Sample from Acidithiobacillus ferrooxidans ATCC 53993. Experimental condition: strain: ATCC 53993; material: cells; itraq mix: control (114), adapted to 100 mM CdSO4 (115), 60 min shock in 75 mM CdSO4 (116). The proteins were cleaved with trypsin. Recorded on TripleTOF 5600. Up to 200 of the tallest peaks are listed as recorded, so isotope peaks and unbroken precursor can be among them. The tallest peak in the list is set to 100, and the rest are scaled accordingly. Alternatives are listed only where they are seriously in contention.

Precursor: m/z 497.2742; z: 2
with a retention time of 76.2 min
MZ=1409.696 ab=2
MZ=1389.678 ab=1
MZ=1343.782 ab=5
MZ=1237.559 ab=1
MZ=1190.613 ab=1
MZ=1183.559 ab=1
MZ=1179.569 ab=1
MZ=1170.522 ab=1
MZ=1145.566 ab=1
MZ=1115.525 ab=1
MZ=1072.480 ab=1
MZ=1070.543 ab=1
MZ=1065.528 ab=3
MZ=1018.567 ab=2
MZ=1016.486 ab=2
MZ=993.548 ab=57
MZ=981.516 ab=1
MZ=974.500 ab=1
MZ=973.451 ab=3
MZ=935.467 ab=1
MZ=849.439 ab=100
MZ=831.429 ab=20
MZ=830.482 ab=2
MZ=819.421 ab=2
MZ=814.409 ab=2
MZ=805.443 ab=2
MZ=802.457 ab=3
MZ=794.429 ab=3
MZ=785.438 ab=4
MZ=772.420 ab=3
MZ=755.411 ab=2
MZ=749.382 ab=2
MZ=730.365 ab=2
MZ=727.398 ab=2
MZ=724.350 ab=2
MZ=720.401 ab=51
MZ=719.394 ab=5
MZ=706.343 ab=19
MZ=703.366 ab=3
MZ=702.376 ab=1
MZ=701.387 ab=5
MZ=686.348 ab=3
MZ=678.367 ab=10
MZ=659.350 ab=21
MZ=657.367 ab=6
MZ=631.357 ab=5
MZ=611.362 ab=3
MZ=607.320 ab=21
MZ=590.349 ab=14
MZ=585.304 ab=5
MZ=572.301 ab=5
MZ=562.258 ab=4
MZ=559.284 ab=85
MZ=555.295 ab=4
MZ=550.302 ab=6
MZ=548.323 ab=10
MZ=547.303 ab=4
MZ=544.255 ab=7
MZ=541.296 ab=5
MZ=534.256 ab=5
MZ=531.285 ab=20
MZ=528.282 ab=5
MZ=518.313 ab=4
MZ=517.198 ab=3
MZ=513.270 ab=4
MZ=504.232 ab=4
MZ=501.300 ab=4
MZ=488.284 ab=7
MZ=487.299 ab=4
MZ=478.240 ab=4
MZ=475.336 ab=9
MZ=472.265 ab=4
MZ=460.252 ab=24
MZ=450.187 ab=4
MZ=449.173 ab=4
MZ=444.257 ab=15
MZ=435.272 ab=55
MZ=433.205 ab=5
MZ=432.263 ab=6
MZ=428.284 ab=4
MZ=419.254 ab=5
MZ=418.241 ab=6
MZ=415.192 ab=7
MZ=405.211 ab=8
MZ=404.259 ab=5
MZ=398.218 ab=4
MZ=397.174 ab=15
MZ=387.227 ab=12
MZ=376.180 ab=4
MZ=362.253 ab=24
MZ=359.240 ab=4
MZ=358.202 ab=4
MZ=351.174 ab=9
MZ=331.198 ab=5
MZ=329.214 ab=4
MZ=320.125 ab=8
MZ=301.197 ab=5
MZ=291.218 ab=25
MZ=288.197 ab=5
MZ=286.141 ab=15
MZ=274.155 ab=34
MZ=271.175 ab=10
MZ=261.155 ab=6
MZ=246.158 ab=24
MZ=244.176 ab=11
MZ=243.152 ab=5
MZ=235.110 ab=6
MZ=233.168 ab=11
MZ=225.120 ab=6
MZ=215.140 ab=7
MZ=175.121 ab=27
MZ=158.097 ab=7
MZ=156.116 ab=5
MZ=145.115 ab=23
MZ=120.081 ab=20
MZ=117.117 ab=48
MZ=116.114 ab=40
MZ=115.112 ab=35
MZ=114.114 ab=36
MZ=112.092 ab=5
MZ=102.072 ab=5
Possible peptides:
1) [iTRAQ4plex]-ELGDFIR (confidence 0.99)
PTMs: an iTRAQ 4-plex tag on the N-terminus | Formula: C42[13C]3H72N11[15N]O13 | Calculated monoisotopic mass: 992.5413 Da | Neutral mass: 992.534 Da
Interpreted peaks:
| m/z | ion |
|---|---|
| 114.114 | tag reporter |
| 115.112 | tag reporter |
| 116.114 | tag reporter |
| 117.117 | tag reporter |
| 120.081 | F immonium |
| 175.121 | y1 |
| 246.158 | a1 |
| 271.175 | y2-NH3 |
| 274.155 | b1 |
| 286.141 | internal-LGD |
| 320.125 | internal-GDF |
| 359.240 | a2 |
| 418.241 | y3-NH3 |
| 433.205 | internal-LGDF |
| 435.272 | y3 |
| 444.257 | b3 |
| 550.302 | y4 |
| 559.284 | b4 |
| 607.320 | y5 |
| 703.366 | y6-NH3 |
| 706.343 | b5 |
| 720.401 | y6 |
| 819.421 | b6 |
| 993.548 | precursor |